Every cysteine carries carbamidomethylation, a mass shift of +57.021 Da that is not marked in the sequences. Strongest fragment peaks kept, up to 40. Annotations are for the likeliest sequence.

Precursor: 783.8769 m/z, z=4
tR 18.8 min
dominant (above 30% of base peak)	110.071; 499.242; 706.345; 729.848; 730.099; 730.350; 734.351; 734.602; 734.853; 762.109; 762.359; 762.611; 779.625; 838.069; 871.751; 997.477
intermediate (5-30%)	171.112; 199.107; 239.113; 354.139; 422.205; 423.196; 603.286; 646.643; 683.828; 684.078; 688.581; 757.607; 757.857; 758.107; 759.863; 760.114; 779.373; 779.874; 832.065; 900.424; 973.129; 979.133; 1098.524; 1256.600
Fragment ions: y8 (706.345); y9++ +H (422.205); y10 +G (900.424); y11 +P (997.477); y11++ (499.242); y12 +T (1098.524); y28++ (1256.600); y28+++ (838.069); y29+++ +T (871.751); y32++++ +PSH (734.351); b2 +PT (199.107); b6-H2O (603.286); a2 (171.112); precursor-H2O++++ (779.373); precursor-NH3++++ (779.625); HT internal (239.113); TPSH internal (423.196); Imm-H (110.071); y32++++ 13C (734.602); y32++++ 13C2 (734.853); precursor-NH3++++ 13C (779.874)
Potential peptides:
* PTPSHTPAGAATPGRGDTPGHATPGHGGATSSAR: uncertain

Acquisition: organism=Homo sapiens. Precursors were fragmented using HCD.